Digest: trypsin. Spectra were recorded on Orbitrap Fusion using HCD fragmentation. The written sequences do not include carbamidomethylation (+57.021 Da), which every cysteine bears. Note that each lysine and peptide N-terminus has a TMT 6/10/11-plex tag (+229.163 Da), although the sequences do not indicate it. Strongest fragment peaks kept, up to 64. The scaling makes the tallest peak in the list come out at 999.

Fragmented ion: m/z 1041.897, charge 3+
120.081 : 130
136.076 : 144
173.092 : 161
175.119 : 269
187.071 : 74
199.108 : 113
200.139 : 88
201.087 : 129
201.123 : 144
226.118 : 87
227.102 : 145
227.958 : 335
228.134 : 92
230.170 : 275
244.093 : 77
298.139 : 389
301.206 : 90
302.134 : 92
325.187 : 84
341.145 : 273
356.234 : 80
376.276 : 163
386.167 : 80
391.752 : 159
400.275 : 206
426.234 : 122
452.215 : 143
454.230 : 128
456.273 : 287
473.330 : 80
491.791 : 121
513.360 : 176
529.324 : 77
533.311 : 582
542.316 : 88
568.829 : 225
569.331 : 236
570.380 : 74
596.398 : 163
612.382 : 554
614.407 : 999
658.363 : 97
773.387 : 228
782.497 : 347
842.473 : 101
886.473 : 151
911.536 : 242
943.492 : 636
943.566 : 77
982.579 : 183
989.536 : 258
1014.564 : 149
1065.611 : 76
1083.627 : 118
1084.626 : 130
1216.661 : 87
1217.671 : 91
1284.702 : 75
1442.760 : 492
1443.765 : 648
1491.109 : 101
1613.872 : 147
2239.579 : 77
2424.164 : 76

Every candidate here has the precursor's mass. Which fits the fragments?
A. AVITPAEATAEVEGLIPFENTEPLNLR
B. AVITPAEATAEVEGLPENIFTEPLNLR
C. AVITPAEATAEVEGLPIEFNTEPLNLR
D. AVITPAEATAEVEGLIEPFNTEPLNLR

Select B (AVITPAEATAEVEGLPENIFTEPLNLR).

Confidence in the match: confident
Assigned peaks: 120.081 is F immonium, 175.119 is y1, 230.170 is whole tag, 298.139 is internal PAE, 301.206 is b1, 302.134 is internal EAT, 325.187 is internal PLN, 341.145 is internal PEN, 400.275 is b2, 454.230 is internal LPEN, 513.360 is b3, 596.398 is b4-H2O, 612.382 is y5, 614.407 is b4, 782.497 is b6, 842.473 is y7, 911.536 is b7, 982.579 is b8, 989.536 is y8, 1065.611 is b9-H2O, 1083.627 is b9, 1084.626 is b9 iso1, 1216.661 is y10, 1217.671 is y10 iso1, 1442.760 is y12, 1443.765 is y12 iso1